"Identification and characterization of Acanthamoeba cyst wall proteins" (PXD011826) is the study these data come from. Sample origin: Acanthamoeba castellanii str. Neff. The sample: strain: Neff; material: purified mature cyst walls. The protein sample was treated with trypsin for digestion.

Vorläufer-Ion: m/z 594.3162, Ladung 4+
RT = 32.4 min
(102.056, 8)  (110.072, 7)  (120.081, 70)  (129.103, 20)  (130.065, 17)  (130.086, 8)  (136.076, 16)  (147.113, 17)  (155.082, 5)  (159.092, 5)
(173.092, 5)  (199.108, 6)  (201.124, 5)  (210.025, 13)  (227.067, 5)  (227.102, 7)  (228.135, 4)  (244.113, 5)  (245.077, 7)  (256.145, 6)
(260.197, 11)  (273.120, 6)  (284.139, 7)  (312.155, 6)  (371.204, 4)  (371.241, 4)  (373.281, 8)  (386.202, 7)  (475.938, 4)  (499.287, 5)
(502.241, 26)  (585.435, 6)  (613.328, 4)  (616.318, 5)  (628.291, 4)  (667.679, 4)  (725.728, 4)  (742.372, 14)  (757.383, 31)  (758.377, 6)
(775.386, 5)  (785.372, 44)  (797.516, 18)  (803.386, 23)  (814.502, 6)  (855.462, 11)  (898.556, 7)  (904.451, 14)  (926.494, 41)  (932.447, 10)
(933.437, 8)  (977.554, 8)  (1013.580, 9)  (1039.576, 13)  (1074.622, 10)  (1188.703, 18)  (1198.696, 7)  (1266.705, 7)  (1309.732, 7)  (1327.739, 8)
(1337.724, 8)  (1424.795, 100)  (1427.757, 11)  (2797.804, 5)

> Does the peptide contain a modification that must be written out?
No.

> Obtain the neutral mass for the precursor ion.
Multiplying (m/z − 1.00728) by 4 gives a neutral mass of 2373.236 Da.

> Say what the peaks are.
- y13, 1424.795
- Imm-F, 120.081
- b6-H2O, 785.372
- b4-H2O, 502.241
- b6, 803.386
- y1-H2O, 129.103
- y7, 797.516
- y1, 147.113
- Imm-Y, 136.076
- y2, 260.197
- b7-H2O, 932.447
- y9, 1013.580
- y1-NH3, 130.086
- b7-NH3, 933.437
- a1, 102.056
- y12, 1327.739
- y3, 373.281
- y12-H2O, 1309.732
- PE internal, 227.102
- PW internal, 284.139
- y11, 1198.696
- y8, 898.556
- PW-CO internal, 256.145
- TP internal, 199.108
- y5, 585.435
- Imm-W, 159.092
- a6, 775.386
- a2, 173.092
- PEGKDT internal, 628.291

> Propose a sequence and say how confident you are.
EAYRPWFPEGKDTPDLVLLK
Conf.: secure

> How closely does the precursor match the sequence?
By calculation the m/z is 594.3165, which means an error of -0.5 ppm.

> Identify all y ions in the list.
y1, y2, y3, y5, y7, y8, y9, y11, y12 and y13.

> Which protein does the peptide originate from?
General stress protein 26 (ACA1_116880, L8H4X0), residues 104 to 123.